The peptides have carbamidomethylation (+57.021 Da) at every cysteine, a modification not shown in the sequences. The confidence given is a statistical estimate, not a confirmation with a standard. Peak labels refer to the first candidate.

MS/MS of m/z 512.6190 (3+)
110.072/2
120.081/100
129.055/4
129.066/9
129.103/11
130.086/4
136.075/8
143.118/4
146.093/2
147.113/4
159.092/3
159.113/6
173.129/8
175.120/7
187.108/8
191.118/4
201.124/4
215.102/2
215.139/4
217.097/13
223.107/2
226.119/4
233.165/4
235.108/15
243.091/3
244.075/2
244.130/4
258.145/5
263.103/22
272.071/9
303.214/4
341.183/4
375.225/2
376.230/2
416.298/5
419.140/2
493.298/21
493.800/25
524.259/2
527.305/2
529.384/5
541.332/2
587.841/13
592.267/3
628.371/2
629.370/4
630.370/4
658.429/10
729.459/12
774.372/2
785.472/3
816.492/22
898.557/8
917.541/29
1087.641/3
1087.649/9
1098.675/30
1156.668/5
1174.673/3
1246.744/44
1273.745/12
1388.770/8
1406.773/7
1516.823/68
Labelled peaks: 147.11 -> y1 +K, 303.21 -> y2 +R, 416.30 -> y3 +L, 529.38 -> y4 +I, 658.43 -> y5 +E, 729.46 -> y6 +A, 816.49 -> y7 +S, 917.54 -> y8 +T, 1087.65 -> y10 +GL, 1174.67 -> y11 +S, 587.84 -> y11 2+, 1273.75 -> y12 +V, 1388.77 -> y13 +D, 263.10 -> b2 +FD, 129.10 -> y1-H2O, 130.09 -> y1-NH3, 1156.67 -> y11-H2O, 628.37 -> y12-H2O 2+, 235.11 -> a2, 159.11 -> internal VS-CO, 187.11 -> internal VS, 215.10 -> internal DV, 215.14 -> internal LT, 226.12 -> internal VSG-H2O, 244.13 -> internal VSG, 258.15 -> internal SGL, 120.08 -> F immonium
Best candidate: FDVSGLTSAEILRK
Confidence in the match: firm
Formula: C68H114N18O22 | Backbone bonds with an ion: 12 of 13 | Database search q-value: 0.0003 | Protein: Uncharacterized protein (NEMVEDRAFT_v1g113641, A7SCR9) | Location: 203-216 | Protein's organism: Nematostella vectensis | Measured neutral mass: 1534.835 Da

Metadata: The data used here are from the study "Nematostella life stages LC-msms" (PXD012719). Origin (species): Nematostella vectensis. Protease for the digest: trypsin. Instrument = Q Exactive. Fragments with a clear isotope pattern were recalculated as singly charged ions.